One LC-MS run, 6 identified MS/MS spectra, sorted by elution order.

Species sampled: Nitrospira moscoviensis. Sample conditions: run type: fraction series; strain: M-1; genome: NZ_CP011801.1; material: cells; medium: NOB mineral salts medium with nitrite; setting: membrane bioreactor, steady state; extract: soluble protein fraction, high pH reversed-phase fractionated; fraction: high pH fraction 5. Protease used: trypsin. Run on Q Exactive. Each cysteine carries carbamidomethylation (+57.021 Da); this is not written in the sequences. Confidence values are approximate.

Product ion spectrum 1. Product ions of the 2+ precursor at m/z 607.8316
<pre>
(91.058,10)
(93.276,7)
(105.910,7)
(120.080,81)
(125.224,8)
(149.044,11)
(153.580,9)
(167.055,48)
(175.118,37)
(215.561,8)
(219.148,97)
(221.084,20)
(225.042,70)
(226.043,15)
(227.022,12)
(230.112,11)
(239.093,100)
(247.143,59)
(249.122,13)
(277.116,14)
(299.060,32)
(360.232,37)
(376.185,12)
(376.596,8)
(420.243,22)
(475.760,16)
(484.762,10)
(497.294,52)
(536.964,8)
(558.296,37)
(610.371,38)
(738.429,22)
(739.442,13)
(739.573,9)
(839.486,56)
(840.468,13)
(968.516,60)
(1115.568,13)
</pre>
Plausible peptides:
  VFETQIHGKR (0.99)
Labelled peaks:
175.118  y1
360.232  y3
497.294  y4
610.371  y5
738.429  y6
839.486  y7
420.243  y7^2
968.516  y8
484.762  y8^2
558.296  y9^2
247.143  b2
376.185  b3
475.760  y8-18^2
219.148  a2
230.112  internal TQ
249.122  internal FE-28
277.116  internal FE
120.080  immonium F

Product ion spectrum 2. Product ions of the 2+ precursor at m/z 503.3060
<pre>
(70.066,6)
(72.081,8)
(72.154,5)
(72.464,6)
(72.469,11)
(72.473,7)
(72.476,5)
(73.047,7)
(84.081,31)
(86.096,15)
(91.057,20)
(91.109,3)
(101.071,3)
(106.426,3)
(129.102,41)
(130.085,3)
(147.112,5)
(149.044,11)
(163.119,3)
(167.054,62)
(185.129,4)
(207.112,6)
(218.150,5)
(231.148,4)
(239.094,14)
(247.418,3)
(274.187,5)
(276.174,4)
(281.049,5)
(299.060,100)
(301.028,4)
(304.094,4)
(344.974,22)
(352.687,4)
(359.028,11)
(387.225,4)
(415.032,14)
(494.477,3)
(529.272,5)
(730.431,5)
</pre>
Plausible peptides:
  KFTGLQIAK (0.90)
Labelled peaks:
147.112  y1
218.150  y2
730.431  y7
276.174  b2
129.102  y1-18
130.085  y1-17
84.081  immonium K-17
86.096  immonium L/I
101.071  immonium Q

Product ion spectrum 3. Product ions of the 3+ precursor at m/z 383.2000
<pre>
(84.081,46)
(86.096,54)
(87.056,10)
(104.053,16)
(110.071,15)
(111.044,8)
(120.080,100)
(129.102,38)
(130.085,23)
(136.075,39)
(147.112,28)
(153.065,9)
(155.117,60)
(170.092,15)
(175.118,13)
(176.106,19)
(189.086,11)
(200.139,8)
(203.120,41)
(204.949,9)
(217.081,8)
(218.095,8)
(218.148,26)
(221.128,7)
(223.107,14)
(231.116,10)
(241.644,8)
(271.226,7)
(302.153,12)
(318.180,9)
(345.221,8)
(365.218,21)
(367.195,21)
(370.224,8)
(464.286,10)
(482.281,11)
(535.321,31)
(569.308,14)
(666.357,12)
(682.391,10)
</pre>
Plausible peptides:
  NMYTGHILAK (0.90)
Labelled peaks:
147.112  y1
218.148  y2
370.224  y7^2
129.102  y1-18
130.085  y1-17
200.139  y2-18
87.056  a1
218.095  a2
84.081  immonium K-17
86.096  immonium L/I
104.053  immonium M
110.071  immonium H
136.075  immonium Y

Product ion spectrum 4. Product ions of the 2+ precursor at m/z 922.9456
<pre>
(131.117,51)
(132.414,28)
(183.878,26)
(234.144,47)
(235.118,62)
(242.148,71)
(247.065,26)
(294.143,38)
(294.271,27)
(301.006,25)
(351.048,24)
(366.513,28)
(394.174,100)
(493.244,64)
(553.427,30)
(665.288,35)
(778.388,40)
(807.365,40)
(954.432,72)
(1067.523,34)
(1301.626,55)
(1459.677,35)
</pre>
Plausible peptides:
  LQTSNPHIFAAGDVCSK (0.99)
Labelled peaks:
234.144  y2
394.174  y3
493.244  y4
665.288  y6
807.365  y8
954.432  y9
1067.523  y10
1301.626  y12
242.148  b2
778.388  b7
235.118  internal PH

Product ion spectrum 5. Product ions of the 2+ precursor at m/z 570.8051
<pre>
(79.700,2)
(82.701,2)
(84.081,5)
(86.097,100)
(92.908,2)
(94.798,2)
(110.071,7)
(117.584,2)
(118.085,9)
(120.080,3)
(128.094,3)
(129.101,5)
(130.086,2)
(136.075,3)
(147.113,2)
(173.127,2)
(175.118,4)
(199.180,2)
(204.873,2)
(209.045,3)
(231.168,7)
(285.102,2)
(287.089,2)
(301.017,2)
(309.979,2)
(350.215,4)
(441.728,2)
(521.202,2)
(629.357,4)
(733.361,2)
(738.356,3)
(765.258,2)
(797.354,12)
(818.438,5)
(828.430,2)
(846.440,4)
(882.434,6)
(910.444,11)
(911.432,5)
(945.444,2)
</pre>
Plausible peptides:
  IVHM[Oxidation]QDGLIV (0.90)
Labelled peaks:
118.085  y1
231.168  y2
350.215  b3
797.354  b7
910.444  b8
733.361  b7-64
846.440  b8-64
285.102  internal HM[Oxidation]
86.097  immonium L/I
110.071  immonium H

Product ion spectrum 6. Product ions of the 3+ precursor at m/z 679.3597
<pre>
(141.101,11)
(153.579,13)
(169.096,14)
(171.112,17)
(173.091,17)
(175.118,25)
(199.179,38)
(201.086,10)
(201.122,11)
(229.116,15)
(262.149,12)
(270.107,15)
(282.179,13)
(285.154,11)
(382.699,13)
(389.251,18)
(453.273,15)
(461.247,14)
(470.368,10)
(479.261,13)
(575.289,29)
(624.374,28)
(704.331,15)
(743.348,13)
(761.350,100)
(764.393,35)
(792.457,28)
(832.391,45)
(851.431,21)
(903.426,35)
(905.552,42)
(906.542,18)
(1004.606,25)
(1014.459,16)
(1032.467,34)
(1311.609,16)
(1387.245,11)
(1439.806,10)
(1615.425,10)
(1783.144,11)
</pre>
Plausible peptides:
  KIDGPLPALVEAAGENAQSR (0.99)
Labelled peaks:
175.118  y1
262.149  y2
461.247  y4
575.289  y5
704.331  y6
761.350  y7
832.391  y8
903.426  y9
1032.467  y10
624.374  b6
792.457  b8
905.552  b9
453.273  b9^2
1004.606  b10
743.348  y7-18
1014.459  y10-18
141.101  internal PA-28
169.096  internal PA
173.091  internal EA-28
201.086  internal EA
201.122  internal ID-28
229.116  internal ID
270.107  internal DGP
282.179  internal LPA